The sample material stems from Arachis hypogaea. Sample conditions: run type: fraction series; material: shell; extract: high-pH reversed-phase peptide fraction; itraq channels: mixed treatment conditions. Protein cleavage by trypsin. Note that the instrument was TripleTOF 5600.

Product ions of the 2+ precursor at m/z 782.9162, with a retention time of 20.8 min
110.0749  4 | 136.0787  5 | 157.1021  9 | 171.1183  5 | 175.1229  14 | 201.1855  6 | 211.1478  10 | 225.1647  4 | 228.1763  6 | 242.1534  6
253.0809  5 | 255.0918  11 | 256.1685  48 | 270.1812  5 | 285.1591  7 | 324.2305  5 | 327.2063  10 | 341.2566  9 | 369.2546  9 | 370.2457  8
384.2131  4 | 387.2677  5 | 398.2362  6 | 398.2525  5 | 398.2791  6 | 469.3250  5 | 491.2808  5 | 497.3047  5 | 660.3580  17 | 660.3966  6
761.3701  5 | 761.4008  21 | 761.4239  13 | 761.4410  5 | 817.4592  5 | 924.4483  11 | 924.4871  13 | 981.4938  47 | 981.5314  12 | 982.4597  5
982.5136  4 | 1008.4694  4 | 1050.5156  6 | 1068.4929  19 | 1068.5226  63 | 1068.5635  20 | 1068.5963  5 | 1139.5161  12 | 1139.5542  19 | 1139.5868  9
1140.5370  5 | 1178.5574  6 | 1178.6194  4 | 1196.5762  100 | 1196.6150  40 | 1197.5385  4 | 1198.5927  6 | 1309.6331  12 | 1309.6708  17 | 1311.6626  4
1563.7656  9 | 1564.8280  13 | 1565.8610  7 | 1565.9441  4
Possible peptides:
#1 VGVLGASGYTGSEVLR - 99%
Formula: C68H113N19O23
Precursor mass error: -5.0 ppm
Bonds covered: 9 of 15
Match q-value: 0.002
Neutral mass: 1563.818 Da
Assignments: 1196.5762 -> y12 | 1068.5226 -> y10 | 256.1685 -> b3 | 981.4938 -> y9 | 1139.5542 -> y11 | 1309.6708 -> y13 | 660.3580 -> y6 | 924.4871 -> y8 | 1564.8280 -> p | 761.4239 -> y7 | 369.2546 -> b4 | 370.2457 -> y3-NH3 | 1178.5574 -> b13 | 1050.5156 -> y10-H2O | 387.2677 -> y3 | 497.3047 -> b6 | 270.1812 -> GVL internal